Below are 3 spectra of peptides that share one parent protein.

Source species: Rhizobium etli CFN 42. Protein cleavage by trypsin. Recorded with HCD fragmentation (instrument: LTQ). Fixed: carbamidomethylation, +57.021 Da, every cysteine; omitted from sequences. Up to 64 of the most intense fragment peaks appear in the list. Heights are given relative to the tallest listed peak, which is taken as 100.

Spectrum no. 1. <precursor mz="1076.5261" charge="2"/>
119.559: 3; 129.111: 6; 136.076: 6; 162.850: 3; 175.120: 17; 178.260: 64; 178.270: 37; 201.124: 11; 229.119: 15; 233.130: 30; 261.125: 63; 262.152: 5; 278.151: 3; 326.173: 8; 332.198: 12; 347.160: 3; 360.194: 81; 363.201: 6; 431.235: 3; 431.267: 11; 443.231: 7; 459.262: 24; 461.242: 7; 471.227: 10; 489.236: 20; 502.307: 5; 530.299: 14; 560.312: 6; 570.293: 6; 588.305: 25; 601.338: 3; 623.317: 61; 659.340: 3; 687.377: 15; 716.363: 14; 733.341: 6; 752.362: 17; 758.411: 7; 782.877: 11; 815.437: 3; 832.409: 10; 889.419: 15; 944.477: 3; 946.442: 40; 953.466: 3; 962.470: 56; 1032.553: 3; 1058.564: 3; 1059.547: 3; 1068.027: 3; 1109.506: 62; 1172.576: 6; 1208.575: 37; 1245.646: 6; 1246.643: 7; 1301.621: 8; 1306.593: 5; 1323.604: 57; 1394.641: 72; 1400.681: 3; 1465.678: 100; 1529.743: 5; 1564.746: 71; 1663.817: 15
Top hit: VEPYVVAADVYGHEPYTSR
Confidence: almost certain
Ions assigned:
119.559: 3 [?]; 129.111: 6 [?]; 136.076: 6 [Imm-Y]; 162.850: 3 [?]; 175.120: 17 [y1]; 178.260: 64 [?]; 178.270: 37 [?]; 201.124: 11 [a2]; 229.119: 15 [b2]; 233.130: 30 [PY-CO internal]; 261.125: 63 [PY internal]; 262.152: 5 [y2]; 278.151: 3 [?]; 326.173: 8 [b3]; 332.198: 12 [?]; 347.160: 3 [?]; 360.194: 81 [PYV internal]; 363.201: 6 [y3]; 431.235: 3 [?]; 431.267: 11 [?]; 443.231: 7 [?]; 459.262: 24 [PYVV internal]; 461.242: 7 [a4]; 471.227: 10 [b4-H2O]; 489.236: 20 [b4]; 502.307: 5 [?]; 530.299: 14 [PYVVA internal]; 560.312: 6 [a5]; 570.293: 6 [b5-H2O]; 588.305: 25 [b5]; 601.338: 3 [PYVVAA internal]; 623.317: 61 [y5]; 659.340: 3 [?]; 687.377: 15 [b6]; 716.363: 14 [?]; 733.341: 6 [y13^2]; 752.362: 17 [y6]; 758.411: 7 [b7]; 782.877: 11 [y14^2]; 815.437: 3 [?]; 832.409: 10 [y15^2]; 889.419: 15 [y7]; 944.477: 3 [b9]; 946.442: 40 [y8]; 953.466: 3 [y17-H2O^2]; 962.470: 56 [y17^2]; 1032.553: 3 [?]; 1058.564: 3 [?]; 1059.547: 3 [?]; 1068.027: 3 [?]; 1109.506: 62 [y9]; 1172.576: 6 [?]; 1208.575: 37 [y10]; 1245.646: 6 [?]; 1246.643: 7 [?]; 1301.621: 8 [?]; 1306.593: 5 [?]; 1323.604: 57 [y11]; 1394.641: 72 [y12]; 1400.681: 3 [b13]; 1465.678: 100 [y13]; 1529.743: 5 [b14]; 1564.746: 71 [y14]; 1663.817: 15 [y15]

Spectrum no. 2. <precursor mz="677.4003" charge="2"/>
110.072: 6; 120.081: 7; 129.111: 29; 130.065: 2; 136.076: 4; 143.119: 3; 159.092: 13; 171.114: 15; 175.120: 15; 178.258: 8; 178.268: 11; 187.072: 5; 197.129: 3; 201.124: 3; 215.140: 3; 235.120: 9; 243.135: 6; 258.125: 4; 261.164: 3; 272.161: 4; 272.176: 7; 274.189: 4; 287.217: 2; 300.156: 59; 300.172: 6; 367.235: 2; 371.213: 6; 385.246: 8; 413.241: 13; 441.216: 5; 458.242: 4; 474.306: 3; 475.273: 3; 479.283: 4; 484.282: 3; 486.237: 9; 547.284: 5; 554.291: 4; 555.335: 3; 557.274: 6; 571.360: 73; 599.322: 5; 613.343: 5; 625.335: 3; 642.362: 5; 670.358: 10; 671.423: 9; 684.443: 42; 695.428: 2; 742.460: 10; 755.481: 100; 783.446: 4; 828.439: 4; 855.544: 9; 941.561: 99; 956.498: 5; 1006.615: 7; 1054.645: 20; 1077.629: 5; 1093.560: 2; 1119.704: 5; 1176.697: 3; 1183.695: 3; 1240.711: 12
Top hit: IGELWALPSLVR
Confidence: almost certain
Ions assigned:
110.072: 6 [?]; 120.081: 7 [?]; 129.111: 29 [?]; 130.065: 2 [?]; 136.076: 4 [?]; 143.119: 3 [a2]; 159.092: 13 [Imm-W]; 171.114: 15 [b2]; 175.120: 15 [y1]; 178.258: 8 [?]; 178.268: 11 [?]; 187.072: 5 [GE internal]; 197.129: 3 [?]; 201.124: 3 [SL internal]; 215.140: 3 [EL-CO internal]; 235.120: 9 [?]; 243.135: 6 [EL internal]; 258.125: 4 [WA internal]; 261.164: 3 [?]; 272.161: 4 [a3]; 272.176: 7 [LW-CO internal]; 274.189: 4 [y2]; 287.217: 2 [?]; 300.156: 59 [b3]; 300.172: 6 [LW internal]; 367.235: 2 [?]; 371.213: 6 [?]; 385.246: 8 [a4]; 413.241: 13 [b4]; 441.216: 5 [?]; 458.242: 4 [?]; 474.306: 3 [y4]; 475.273: 3 [?]; 479.283: 4 [?]; 484.282: 3 [?]; 486.237: 9 [GELW internal]; 547.284: 5 [?]; 554.291: 4 [?]; 555.335: 3 [?]; 557.274: 6 [?]; 571.360: 73 [y5]; 599.322: 5 [b5]; 613.343: 5 [?]; 625.335: 3 [?]; 642.362: 5 [a6]; 670.358: 10 [b6]; 671.423: 9 [?]; 684.443: 42 [y6]; 695.428: 2 [?]; 742.460: 10 [?]; 755.481: 100 [y7]; 783.446: 4 [b7]; 828.439: 4 [?]; 855.544: 9 [?]; 941.561: 99 [y8]; 956.498: 5 [?]; 1006.615: 7 [?]; 1054.645: 20 [y9]; 1077.629: 5 [?]; 1093.560: 2 [?]; 1119.704: 5 [?]; 1176.697: 3 [?]; 1183.695: 3 [y10]; 1240.711: 12 [y11]

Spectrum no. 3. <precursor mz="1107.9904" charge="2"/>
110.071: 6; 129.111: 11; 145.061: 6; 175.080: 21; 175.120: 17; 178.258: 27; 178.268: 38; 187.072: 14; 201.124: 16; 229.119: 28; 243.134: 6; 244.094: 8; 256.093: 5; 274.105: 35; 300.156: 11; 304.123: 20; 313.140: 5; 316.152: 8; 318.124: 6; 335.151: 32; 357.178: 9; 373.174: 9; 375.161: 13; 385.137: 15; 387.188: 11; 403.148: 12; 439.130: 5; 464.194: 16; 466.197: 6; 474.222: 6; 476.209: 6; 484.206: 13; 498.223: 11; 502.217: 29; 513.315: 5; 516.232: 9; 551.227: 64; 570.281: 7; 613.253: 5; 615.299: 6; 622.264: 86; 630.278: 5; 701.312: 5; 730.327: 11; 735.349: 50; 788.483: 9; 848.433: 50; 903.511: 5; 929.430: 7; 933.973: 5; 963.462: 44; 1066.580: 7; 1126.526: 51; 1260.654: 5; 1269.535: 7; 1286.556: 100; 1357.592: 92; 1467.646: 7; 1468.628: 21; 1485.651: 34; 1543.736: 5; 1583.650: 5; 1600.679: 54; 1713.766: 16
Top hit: VESGELDQACYDLLASECR
Confidence: almost certain
Ions assigned:
110.071: 6 [?]; 129.111: 11 [?]; 145.061: 6 [SG internal]; 175.080: 21 [?]; 175.120: 17 [y1]; 178.258: 27 [?]; 178.268: 38 [?]; 187.072: 14 [GE internal]; 201.124: 16 [a2]; 229.119: 28 [b2]; 243.134: 6 [EL internal]; 244.094: 8 [DQ internal]; 256.093: 5 [ESG-H2O internal]; 274.105: 35 [ESG internal]; 300.156: 11 [GEL internal]; 304.123: 20 [?]; 313.140: 5 [?]; 316.152: 8 [b3]; 318.124: 6 [y2-NH3]; 335.151: 32 [y2]; 357.178: 9 [LDQ internal]; 373.174: 9 [b4]; 375.161: 13 [?]; 385.137: 15 [?]; 387.188: 11 [SGEL internal]; 403.148: 12 [ESGE internal]; 439.130: 5 [CYD internal]; 464.194: 16 [y3]; 466.197: 6 [?]; 474.222: 6 [a5]; 476.209: 6 [?]; 484.206: 13 [b5-H2O]; 498.223: 11 [?]; 502.217: 29 [b5]; 513.315: 5 [?]; 516.232: 9 [?]; 551.227: 64 [y4]; 570.281: 7 [?]; 613.253: 5 [?]; 615.299: 6 [b6]; 622.264: 86 [y5]; 630.278: 5 [?]; 701.312: 5 [?]; 730.327: 11 [b7]; 735.349: 50 [y6]; 788.483: 9 [?]; 848.433: 50 [y7]; 903.511: 5 [?]; 929.430: 7 [b9]; 933.973: 5 [?]; 963.462: 44 [y8]; 1066.580: 7 [?]; 1126.526: 51 [y9]; 1260.654: 5 [?]; 1269.535: 7 [y10-NH3]; 1286.556: 100 [y10]; 1357.592: 92 [y11]; 1467.646: 7 [y12-H2O]; 1468.628: 21 [y12-NH3]; 1485.651: 34 [y12]; 1543.736: 5 [?]; 1583.650: 5 [y13-NH3]; 1600.679: 54 [y13]; 1713.766: 16 [y14]

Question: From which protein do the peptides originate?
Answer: Beta-1,2-glucan production associated transmembrane protein (ndvB, Q2K345).